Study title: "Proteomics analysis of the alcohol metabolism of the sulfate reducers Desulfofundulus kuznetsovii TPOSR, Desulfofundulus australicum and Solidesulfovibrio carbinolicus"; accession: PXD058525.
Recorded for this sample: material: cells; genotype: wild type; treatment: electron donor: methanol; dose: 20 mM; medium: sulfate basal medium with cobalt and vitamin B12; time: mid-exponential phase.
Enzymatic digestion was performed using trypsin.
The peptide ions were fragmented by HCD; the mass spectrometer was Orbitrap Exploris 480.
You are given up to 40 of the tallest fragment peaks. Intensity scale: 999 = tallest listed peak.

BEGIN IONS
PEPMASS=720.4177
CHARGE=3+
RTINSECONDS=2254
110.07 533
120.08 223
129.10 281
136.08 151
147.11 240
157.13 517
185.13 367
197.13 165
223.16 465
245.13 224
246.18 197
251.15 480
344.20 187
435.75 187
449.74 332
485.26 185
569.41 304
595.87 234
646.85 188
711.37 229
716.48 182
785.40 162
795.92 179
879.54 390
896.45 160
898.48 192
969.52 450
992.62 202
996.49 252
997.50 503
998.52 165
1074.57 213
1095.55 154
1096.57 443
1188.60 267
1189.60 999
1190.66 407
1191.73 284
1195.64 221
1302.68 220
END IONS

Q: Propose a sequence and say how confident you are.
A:
- ALLDKGYHAPTIYFPLIVK - 0.99

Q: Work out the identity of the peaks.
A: {"110.07": "H immonium", "120.08": "F immonium", "129.10": "y1-H2O", "136.08": "Y immonium", "147.11": "y1", "157.13": "a2", "185.13": "b2", "245.13": "int. FP", "246.18": "y2", "449.74": "b8 2+", "485.26": "b9 2+", "569.41": "y5", "595.87": "y10 2+", "716.48": "y6", "795.92": "b14 2+", "879.54": "y7", "898.48": "b8", "969.52": "b9", "992.62": "y8"}

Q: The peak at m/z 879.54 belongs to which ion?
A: Peak at m/z 879.54, assigned y7: the last 7 residues (YFPLIVK), charge 1+.

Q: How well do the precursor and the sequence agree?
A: Computed m/z 720.4136, giving +5.7 ppm error.

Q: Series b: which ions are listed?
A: b2, b8, b9 and b14.

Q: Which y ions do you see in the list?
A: y1, y2, y5, y6, y7, y8 and y10.